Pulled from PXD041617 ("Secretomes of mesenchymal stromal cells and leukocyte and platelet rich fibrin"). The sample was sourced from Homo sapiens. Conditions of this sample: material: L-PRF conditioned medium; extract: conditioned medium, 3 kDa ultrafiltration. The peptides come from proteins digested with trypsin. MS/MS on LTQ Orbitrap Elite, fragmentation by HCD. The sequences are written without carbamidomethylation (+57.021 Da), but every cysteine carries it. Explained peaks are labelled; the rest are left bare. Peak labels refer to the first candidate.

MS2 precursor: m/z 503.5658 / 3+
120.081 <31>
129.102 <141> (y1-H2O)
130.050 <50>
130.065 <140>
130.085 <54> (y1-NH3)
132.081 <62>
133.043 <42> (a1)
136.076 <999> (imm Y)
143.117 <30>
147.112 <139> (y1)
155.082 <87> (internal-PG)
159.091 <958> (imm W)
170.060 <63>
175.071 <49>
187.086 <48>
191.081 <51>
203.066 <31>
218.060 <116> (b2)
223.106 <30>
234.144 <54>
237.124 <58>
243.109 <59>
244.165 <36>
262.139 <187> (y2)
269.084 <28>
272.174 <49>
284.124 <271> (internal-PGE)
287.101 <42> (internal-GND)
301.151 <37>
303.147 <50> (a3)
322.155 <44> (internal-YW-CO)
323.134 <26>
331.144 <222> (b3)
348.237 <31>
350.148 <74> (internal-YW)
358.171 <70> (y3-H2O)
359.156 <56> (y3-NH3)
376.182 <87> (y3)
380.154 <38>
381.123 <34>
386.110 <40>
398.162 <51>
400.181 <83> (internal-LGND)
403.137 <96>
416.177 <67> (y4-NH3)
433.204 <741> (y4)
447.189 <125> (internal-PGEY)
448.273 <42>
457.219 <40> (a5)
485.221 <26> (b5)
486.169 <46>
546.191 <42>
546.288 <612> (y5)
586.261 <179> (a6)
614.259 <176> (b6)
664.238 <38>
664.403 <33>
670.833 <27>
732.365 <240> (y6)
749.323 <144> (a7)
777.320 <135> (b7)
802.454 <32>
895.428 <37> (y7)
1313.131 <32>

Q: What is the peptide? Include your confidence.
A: CGLPGEYWLGNDK - 99%

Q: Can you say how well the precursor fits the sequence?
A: Theoretical m/z = 503.5661, thus error = -0.7 ppm.

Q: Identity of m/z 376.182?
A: At m/z 376.182: y3, corresponding to the last 3 residues (NDK), charge 1+.

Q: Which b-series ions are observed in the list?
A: b2, b3, b5, b6 and b7.